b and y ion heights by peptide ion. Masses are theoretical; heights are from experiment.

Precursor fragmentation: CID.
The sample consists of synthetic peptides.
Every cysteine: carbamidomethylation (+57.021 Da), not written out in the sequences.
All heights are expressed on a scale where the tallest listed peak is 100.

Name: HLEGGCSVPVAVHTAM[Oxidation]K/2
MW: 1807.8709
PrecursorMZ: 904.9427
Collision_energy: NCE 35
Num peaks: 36
294.148 3 y2
365.185 5 y3
380.193 5 b3
437.214 2 b4
466.233 8 y4
494.236 3 b5
554.266 2 b11^2
603.292 24 y5
654.266 7 b6
658.328 4 y12^2
672.330 4 b13^2
686.839 2 y13^2
702.360 10 y6
715.350 2 y14^2
722.854 3 b14^2
741.298 10 b7
758.372 12 b15^2
773.397 13 y7
779.871 9 y15^2
831.890 20 b16^2
836.413 11 y16^2
840.367 100 b8
937.420 2 b9
969.519 86 y9
1036.488 15 b10
1068.587 7 y10
1107.525 11 b11
1155.619 9 y11
1206.594 39 b12
1315.650 4 y12
1343.652 14 b13
1372.671 4 y13
1429.693 17 y14
1444.700 6 b14
1515.737 5 b15
1558.735 19 y15

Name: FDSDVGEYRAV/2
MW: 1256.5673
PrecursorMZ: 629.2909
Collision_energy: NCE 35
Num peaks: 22
189.123 1 y2
263.103 10 b2
345.224 9 y3
350.135 6 b3
397.214 3 y7^2
465.162 8 b4
498.243 4 y9^2
508.288 29 y4
535.233 5 b9^2
555.757 2 y10^2
564.230 41 b5
570.751 43 b10^2
621.251 37 b6
637.330 8 y5
694.352 100 y6
750.294 9 b7
793.420 15 y7
908.447 6 y8
913.357 4 b8
995.479 16 y9
1069.458 11 b9
1110.506 1 y10

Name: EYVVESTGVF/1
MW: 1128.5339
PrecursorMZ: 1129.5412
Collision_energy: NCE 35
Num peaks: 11
392.182 2 b3
491.250 3 b4
510.256 2 y5
620.293 8 b5
639.298 4 y6
707.325 4 b6
738.367 4 y7
808.372 4 b7
837.435 3 y8
865.394 26 b8
964.462 100 b9

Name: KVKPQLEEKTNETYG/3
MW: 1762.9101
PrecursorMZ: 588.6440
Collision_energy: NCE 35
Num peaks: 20
228.171 1 b2
239.103 17 y2
340.150 3 y3
347.734 1 b6^2
356.266 2 b3
412.255 2 b7^2
469.193 2 y4
476.777 2 b8^2
540.824 3 b9^2
648.370 4 b11^2
704.833 11 y12^2
712.891 18 b12^2
763.415 100 b13^2
768.881 6 y13^2
812.378 2 y7
818.415 24 y14^2
823.504 2 b7
844.946 4 b14^2
941.421 4 y8
1070.464 2 y9

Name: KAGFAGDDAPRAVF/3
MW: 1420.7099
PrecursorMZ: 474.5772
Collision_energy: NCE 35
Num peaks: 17
166.086 15 y1
295.176 20 y5^2
324.161 1 b7^2
330.695 3 y6^2
381.674 5 b8^2
388.208 2 y7^2
404.229 3 b4
417.193 40 b9^2
465.719 1 b10^2
543.770 1 b11^2
579.289 9 b12^2
589.346 49 y5
628.823 100 b13^2
647.315 2 b7
660.383 2 y6
762.342 5 b8
833.379 6 b9

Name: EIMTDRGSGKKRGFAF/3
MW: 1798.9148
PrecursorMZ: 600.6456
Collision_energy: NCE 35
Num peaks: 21
237.123 1 y2
243.134 4 b2
363.208 3 y6^2
374.174 1 b3
427.256 2 y7^2
455.767 2 y8^2
499.283 2 y9^2
527.793 11 y10^2
538.264 1 b10^2
605.844 13 y11^2
663.357 5 y12^2
680.362 2 b12^2
708.872 1 b13^2
713.881 21 y13^2
725.409 6 y6
746.350 3 b6
779.401 100 y14^2
782.407 3 b14^2
803.372 2 b7
817.925 16 b15^2
835.943 3 y15^2

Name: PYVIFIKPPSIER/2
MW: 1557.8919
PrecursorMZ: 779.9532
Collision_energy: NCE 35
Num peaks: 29
261.123 12 b2
360.192 18 b3
413.743 2 y7^2
417.246 1 y3
470.285 1 y8^2
473.276 14 b4
504.278 1 y4
528.318 2 b9^2
543.819 2 y9^2
571.834 2 b10^2
600.361 13 y10^2
601.330 5 y5
620.344 38 b5
649.895 22 y11^2
692.897 3 b12^2
698.383 100 y6
731.427 6 y12^2
733.428 39 b6
826.478 39 y7
861.523 12 b7
939.562 30 y8
958.576 3 b8
1055.629 2 b9
1086.631 30 y9
1142.661 2 b10
1199.715 8 y10
1255.745 2 b11
1298.783 5 y11
1384.787 6 b12

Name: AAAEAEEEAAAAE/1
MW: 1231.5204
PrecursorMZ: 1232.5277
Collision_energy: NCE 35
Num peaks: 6
672.284 5 b7
801.326 8 b8
872.363 23 b9
943.400 55 b10
1014.437 100 b11
1085.475 86 b12

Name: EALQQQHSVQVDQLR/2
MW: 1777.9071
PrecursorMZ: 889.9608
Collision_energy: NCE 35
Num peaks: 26
288.203 4 y2
416.262 64 y3
442.230 4 b4
531.289 39 y4
541.291 7 y9^2
570.288 11 b5
630.357 36 y5
669.350 11 y11^2
698.347 11 b6
733.379 14 y12^2
758.416 68 y6
789.921 50 y13^2
802.905 4 b14^2
825.440 43 y14^2
835.406 39 b7
857.484 68 y7
922.438 14 b8
944.516 100 y8
1021.506 21 b9
1081.575 100 y9
1149.565 18 b10
1209.633 36 y10
1248.633 25 b11
1337.692 21 y11
1363.660 43 b12
1604.803 14 b14